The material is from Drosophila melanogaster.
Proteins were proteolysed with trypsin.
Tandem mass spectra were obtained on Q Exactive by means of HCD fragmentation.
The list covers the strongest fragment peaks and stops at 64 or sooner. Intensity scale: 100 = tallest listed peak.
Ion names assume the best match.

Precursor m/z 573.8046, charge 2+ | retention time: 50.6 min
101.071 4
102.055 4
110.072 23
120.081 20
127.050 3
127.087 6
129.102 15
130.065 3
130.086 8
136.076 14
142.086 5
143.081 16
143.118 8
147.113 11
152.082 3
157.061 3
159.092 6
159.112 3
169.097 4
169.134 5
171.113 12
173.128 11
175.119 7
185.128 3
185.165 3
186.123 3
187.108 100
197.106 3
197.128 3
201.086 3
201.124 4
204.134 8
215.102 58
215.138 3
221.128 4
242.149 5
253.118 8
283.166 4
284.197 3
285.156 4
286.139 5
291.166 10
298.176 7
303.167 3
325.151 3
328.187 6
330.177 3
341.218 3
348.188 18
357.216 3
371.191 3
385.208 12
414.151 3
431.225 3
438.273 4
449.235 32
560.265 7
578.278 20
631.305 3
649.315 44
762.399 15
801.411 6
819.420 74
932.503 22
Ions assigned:
147.113 y1
204.134 y2
291.166 y3
348.188 y4
449.235 y5
578.278 y6
649.315 y7
762.399 y8
819.420 y9
932.503 y10
215.102 b2
328.187 b3
385.208 b4
129.102 y1-H2O
130.086 y1-NH3
186.123 y2-H2O
330.177 y4-H2O
431.225 y5-H2O
560.265 y6-H2O
631.305 y7-H2O
801.411 y9-H2O
187.108 a2
143.118 int. IG-CO
171.113 int. IG
185.128 int. LA
201.086 int. AE
242.149 int. GLA
284.197 int. IGL
371.191 int. GLAE
102.055 imm. E
Peptide: DVIGLAETGSGK
ID confidence: very high
PTMs: none
Theoretical neutral mass: 1145.5928 Da
Backbone bonds with an ion: 10 of 11
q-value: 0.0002
Taxon: Drosophila melanogaster
Residues whose order the peaks leave open: D1-V2